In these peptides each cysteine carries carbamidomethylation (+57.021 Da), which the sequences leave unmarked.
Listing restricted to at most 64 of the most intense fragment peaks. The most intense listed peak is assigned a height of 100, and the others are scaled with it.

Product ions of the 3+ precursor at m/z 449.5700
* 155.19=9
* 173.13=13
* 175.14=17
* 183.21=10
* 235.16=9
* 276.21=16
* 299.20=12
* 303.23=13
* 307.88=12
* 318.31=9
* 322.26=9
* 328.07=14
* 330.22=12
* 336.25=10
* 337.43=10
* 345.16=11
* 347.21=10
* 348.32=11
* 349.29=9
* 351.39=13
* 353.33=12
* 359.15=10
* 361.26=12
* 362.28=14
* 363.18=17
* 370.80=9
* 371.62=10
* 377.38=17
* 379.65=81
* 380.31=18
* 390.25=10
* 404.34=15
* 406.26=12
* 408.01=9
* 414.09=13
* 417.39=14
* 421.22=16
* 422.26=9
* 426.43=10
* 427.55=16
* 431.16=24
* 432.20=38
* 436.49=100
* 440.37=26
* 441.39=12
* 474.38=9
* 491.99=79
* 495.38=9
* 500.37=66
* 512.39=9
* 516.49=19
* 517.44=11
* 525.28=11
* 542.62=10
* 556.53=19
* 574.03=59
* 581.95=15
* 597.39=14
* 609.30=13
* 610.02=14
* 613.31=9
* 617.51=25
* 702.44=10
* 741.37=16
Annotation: 173.13 a2; 175.14 y1; 351.39 y5 2+; 379.65 y6 2+; 436.49 y7 2+; 500.37 y8 2+; 574.03 y9 2+; 609.30 y10 2+
Sequence: EAFQIGSPWRR
Est. probability: 99%
PTMs: none
Chemical formula: C61H91N19O16
Calculated monoisotopic mass: 1345.6891 Da
Backbone bonds with an ion: 7 of 10
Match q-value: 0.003
Protein match: Aldehyde dehydrogenase, mitochondrial (ALDH2, A0ABM5F359)
Order taken from the database: S7-R10

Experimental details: Sample: Pogona vitticeps. Peptides were generated by digestion with trypsin. Data acquired on Orbitrap Fusion Lumos. Low-resolution MS/MS; allow 0.5 m/z on fragment masses.